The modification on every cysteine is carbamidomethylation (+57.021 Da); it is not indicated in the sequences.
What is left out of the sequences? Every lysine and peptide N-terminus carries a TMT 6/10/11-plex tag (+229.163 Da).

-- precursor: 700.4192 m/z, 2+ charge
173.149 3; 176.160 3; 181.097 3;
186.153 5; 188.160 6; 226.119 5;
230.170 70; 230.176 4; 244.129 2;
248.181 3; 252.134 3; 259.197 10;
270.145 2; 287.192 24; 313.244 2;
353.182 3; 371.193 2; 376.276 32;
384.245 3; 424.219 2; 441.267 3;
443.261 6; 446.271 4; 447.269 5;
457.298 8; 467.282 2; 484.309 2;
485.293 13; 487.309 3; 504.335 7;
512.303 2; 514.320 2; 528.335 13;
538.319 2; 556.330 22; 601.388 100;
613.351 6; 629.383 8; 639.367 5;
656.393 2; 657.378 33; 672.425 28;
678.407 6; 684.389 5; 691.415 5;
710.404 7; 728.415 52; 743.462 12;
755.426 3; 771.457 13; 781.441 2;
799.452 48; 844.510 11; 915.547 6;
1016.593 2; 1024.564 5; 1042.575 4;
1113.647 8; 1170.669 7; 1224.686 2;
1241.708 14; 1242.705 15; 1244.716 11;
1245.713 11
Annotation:
y1+: 376.276
y2+: 504.335
y3+: 601.388
y4+: 672.425
y5+: 743.462
y6+: 844.510
y7+: 915.547
y8+: 1016.593
y9+: 1113.647
b1+: 287.192
b2+: 384.245
b3+: 485.293
b4+: 556.330
b5+: 657.378
b6+: 728.415
b7+: 799.452
b9+: 1024.564
y2-NH3+: 487.309
b3-H2O+: 467.282
b4-H2O+: 538.319
b5-H2O+: 639.367
b6-H2O+: 710.404
b7-H2O+: 781.441
a1+: 259.197
a3+: 457.298
a4+: 528.335
a5+: 629.383
a7+: 771.457
parent-H2O++: 691.415
int. PQ: 226.119
int. ATA: 244.129
int. PTA-H2O: 252.134
int. PTA: 270.145
int. PTAT: 371.193
cleaved tag: 230.170
Possible identities:
1) GPTATAAPQK - 0.99
Elemental formula: C56[13C]8H108N14[15N]2O18
Calculated mass: 1398.8237 Da
Backbone bonds with an ion: 9 of 9
Organism: Rattus norvegicus
Neutral mass: 1398.824 Da

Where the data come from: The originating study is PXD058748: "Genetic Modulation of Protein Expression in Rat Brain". Organism of origin: Rattus norvegicus. Conditions of this sample: material: whole brain. Digest: trypsin. Acquisition: HCD on Orbitrap Fusion.